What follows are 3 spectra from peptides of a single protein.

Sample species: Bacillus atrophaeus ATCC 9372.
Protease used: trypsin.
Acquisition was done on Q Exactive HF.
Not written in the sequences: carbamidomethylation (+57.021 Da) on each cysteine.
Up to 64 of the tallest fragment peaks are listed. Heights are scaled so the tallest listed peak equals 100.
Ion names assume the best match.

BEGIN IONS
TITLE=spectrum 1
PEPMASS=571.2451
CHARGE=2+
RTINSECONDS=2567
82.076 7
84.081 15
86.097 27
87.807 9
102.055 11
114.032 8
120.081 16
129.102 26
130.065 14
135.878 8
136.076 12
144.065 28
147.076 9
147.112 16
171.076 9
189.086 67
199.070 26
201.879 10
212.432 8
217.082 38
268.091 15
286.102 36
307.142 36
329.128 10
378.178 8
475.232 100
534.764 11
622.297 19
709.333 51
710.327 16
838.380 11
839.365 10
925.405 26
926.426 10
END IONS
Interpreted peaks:
- 84.081: imm K-NH3
- 102.055: imm E
- 120.081: imm F
- 129.102: y(1)-H2O
- 147.112: y(1)
- 189.086: a(2)
- 199.070: b(2)-H2O
- 217.082: b(2)
- 286.102: b(3)-H2O
- 307.142: y(2)
- 329.128: int PAC
- 378.178: y(3)
- 475.232: y(4)
- 622.297: y(5)
- 709.333: y(6)
- 838.380: y(7)
- 925.405: y(8)
Best match: DTSESFPACK
Probability: 99%

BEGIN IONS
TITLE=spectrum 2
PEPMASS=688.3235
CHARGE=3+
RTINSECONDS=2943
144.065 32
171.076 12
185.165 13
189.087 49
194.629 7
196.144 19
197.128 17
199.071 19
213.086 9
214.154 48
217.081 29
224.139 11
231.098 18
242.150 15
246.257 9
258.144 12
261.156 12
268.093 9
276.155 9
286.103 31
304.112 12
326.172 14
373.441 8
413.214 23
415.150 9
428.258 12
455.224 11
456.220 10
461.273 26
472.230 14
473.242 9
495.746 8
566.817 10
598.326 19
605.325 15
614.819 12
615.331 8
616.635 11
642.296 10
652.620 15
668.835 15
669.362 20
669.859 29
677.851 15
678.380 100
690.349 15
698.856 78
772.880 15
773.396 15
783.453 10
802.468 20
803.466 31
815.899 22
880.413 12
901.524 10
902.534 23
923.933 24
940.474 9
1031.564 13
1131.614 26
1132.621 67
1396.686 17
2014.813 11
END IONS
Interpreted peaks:
- 189.087: a(2)
- 199.071: b(2)-H2O
- 217.081: b(2)
- 261.156: y(2)
- 286.103: b(3)-H2O
- 304.112: b(3)
- 415.150: b(4)-H2O
- 461.273: y(4)
- 598.326: y(5)
- 614.819: y(10)++
- 690.349: y(12)-NH3++
- 698.856: y(12)++
- 815.899: y(14)++
- 880.413: y(15)++
- 923.933: y(16)++
- 940.474: y(8)
- 1396.686: y(12)
Best match: DTSESFPACKNDIHSLNK
Probability: 99%

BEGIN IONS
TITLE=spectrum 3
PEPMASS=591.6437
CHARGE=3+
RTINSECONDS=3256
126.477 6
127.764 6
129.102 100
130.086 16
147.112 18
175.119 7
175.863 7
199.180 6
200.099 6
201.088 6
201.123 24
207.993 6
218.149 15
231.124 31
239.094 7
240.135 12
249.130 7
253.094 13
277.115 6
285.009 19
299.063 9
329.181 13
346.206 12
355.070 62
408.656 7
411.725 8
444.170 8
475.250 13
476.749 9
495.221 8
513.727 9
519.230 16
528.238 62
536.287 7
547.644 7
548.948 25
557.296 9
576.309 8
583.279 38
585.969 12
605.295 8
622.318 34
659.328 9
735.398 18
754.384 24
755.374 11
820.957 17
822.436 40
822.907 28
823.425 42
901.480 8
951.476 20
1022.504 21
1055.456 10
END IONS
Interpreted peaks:
- 129.102: y(1)-H2O
- 130.086: y(1)-NH3
- 147.112: y(1)
- 201.123: y(2)-NH3
- 218.149: y(2)
- 249.130: b(2)-NH3
- 329.181: y(3)-NH3
- 346.206: y(3)
- 411.725: b(7)++
- 475.250: y(4)
- 495.221: int HDIE
- 576.309: b(10)++
- 585.969: prec-NH3+++
- 605.295: b(5)-H2O
- 622.318: y(5)
- 735.398: y(6)
- 754.384: y(13)++
- 822.436: b(7)
- 822.907: y(14)++
- 951.476: b(8)
- 1022.504: y(9)
Best match: KHDIEKAESLFEQAK
Probability: 99%

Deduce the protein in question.
RapK (BATR1942_00975, A0ABM5LTI6).

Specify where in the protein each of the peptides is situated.
KHDIEKAESLFEQAK (22-36), DTSESFPACK (306-315), DTSESFPACKNDIHSLNK (306-323).

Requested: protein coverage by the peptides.
Coverage by residue: 33 of 371 (9%).